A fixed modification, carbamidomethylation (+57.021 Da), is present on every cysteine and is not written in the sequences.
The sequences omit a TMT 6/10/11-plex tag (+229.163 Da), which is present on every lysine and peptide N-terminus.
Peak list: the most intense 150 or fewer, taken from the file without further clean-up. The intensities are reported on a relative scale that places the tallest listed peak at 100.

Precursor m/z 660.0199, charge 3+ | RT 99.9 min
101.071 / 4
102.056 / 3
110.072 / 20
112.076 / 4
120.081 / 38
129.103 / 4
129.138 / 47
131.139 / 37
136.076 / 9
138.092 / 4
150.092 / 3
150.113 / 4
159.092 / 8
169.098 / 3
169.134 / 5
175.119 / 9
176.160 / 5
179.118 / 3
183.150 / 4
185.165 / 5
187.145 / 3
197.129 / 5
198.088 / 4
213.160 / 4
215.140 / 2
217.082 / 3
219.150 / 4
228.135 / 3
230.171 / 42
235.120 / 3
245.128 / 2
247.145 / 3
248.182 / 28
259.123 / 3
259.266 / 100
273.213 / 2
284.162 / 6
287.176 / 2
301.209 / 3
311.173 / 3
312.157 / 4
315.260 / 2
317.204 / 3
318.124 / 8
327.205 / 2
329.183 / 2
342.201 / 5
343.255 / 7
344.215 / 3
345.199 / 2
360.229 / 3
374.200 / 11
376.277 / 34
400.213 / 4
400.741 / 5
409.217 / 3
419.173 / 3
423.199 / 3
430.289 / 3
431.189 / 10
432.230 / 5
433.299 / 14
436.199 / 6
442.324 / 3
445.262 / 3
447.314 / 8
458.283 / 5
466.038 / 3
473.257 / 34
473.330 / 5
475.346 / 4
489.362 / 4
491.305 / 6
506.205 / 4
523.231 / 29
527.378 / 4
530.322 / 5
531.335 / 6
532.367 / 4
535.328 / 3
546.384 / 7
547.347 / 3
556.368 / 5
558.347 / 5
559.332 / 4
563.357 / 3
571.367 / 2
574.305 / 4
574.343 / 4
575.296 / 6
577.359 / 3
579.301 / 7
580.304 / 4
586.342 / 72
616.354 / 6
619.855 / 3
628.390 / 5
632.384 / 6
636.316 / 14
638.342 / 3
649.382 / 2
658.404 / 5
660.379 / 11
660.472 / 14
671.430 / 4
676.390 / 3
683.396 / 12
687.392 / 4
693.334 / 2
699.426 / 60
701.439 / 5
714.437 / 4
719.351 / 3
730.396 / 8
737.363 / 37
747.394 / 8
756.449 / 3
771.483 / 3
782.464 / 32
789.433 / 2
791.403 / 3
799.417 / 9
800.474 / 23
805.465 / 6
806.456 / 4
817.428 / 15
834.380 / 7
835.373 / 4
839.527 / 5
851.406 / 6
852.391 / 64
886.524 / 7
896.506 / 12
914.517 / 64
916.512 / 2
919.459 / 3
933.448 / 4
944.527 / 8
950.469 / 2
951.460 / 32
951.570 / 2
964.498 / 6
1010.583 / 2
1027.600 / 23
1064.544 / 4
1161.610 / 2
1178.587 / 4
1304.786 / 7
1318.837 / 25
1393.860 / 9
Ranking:
* NELITNLVN(deam)TLSTCR (high)
Mods: deamidation on N9; Molecular formula: C80[13C]4H145N22[15N]O29S; Error: -1.3 ppm; Bonds covered: 13 of 14; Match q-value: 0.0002; Source protein: Catalase X (katX, P94377); Residues: 473-487; Neutral mass: 1977.038 Da; Stretches of unproven order: T13-C14
Fragment ions:
* 586.342 = b_3
* 852.391 = y_7
* 914.517 = b_6
* 699.426 = b_4
* 129.138 = reporter
* 230.171 = intact tag
* 131.139 = reporter
* 737.363 = y_6
* 473.257 = b_2
* 782.464 = b_5-H2O
* 951.460 = y_8
* 523.231 = y_4
* 1027.600 = b_7
* 800.474 = b_5
* 636.316 = y_5
* 896.506 = b_6-H2O
* 175.119 = y_1
* 318.124 = y_2-NH3
* 834.380 = y_7-H2O
* 886.524 = a_6
* 436.199 = y_3
* 197.129 = int IT-H2O
* 185.165 = int LV-CO
* 558.347 = a_3
* 213.160 = int LV
* 671.430 = a_4
* 933.448 = y_8-H2O
* 506.205 = y_4-NH3
* 1064.544 = y_9
* 1178.587 = y_10
* 445.262 = a_2
* 344.215 = b_1
* 187.145 = int IT-CO
* 719.351 = y_6-H2O
* 217.082 = int N(deam)T
* 419.173 = y_3-NH3
* 102.056 = imm. E
* 228.135 = int NL
* 311.173 = int ITN-H2O
* 215.140 = int IT
* 329.183 = int ITN
* 1010.583 = b_7-NH3
* 327.205 = int NLV

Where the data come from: The sample is from Bacillus subtilis PY79. Proteins were subjected to digestion with trypsin. Instrument | Orbitrap Fusion.